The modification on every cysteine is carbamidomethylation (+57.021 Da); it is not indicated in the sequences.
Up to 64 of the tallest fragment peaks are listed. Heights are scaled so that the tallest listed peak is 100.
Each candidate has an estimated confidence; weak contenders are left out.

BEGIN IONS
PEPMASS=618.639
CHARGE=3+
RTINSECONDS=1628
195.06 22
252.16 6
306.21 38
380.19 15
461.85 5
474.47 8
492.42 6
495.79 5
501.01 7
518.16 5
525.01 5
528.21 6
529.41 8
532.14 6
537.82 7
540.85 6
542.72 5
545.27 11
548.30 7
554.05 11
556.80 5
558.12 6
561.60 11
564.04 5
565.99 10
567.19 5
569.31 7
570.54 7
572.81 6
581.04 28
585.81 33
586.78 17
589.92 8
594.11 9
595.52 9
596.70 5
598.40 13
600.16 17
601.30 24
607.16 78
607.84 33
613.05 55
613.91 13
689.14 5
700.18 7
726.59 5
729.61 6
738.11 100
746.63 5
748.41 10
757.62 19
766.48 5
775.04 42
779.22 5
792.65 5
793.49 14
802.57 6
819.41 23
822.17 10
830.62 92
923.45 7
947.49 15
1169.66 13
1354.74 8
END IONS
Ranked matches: {"GHGQPSSQKKAQQADMR": "99%"}
Matched intensity: 45% | Backbone bonds with an ion: 8 of 16 | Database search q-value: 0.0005 | Neutral mass: 1852.895 Da
Annotation: b2 at 195.06 | b3 at 252.16 | y2 at 306.21 | b4 at 380.19 | y8^2+ at 474.47 | b11-NH3^2+ or b11-H2O^2+ at 545.27 | b11^2+ or y15^3+ at 554.05 | prec-H2O^3+ at 613.05 | y13^2+ at 738.11 | y6 at 748.41 | b15^2+ at 775.04 | b8 at 779.22 | y7 at 819.41 | y15^2+ at 830.62 | y8 at 947.49

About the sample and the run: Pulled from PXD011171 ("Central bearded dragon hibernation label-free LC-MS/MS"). The sample was taken from Pogona vitticeps. Proteins were digested with trypsin. Source instrument: Orbitrap Fusion Lumos. Expect fragment mass errors of up to 0.5 m/z.